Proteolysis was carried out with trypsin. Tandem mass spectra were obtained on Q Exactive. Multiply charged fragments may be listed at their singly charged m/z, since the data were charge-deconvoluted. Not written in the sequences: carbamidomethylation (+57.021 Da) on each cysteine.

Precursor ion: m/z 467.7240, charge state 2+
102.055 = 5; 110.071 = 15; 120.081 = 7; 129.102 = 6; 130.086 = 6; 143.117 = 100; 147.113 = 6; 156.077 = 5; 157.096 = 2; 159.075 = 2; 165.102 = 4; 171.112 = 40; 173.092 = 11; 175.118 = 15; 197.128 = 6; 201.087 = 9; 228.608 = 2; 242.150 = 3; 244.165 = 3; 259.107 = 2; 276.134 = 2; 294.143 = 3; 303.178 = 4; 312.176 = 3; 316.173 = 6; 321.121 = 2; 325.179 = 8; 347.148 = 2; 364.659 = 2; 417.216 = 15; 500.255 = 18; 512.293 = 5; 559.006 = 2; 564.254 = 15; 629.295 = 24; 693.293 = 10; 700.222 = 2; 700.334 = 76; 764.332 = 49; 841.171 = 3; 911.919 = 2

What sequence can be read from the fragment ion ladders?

Precursor m/z 467.7240 at 2+ works out to 933.433 Da neutral mass.

y series, C-terminal end first, starting from the mass of water plus a proton (19.018):
y1 175.118: +156.100 = R
y2 303.178: +128.060 = Q
y3 417.216: +114.038 = N
y4 564.254: +147.038 = M(+15.99)
y5 693.293: +129.039 = E
y6 764.332: +71.039 = A
Between the last y ion and the whole peptide (MH+): 170.11 = tentatively A + V, or G + L/I, order unknown

From a start of one proton (1.007), the b ions read from the N-terminal end:
b2 171.112: +170.105 = tentatively A + V, or G + L/I, order unknown
b3 242.150: +71.038 = A

What the steps support is [gap 170.105]AEM(ox)NQR; they leave the rest open.

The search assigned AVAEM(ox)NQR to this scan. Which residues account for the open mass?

The gap of 170.105 is AV, calculated 170.106.
The peptide's calculated mass is 933.434 Da.

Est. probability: 99%
Assignments: 102.055 is E immonium, 143.117 is a2, 171.112 is b2, 173.092 is int AE-CO, 175.118 is y1, 201.087 is int AE, 242.150 is b3, 303.178 is y2, 347.148 is y5++, 417.216 is y3, 500.255 is y4-CH4SO, 564.254 is y4, 629.295 is y5-CH4SO, 693.293 is y5, 700.334 is y6-CH4SO, 764.332 is y6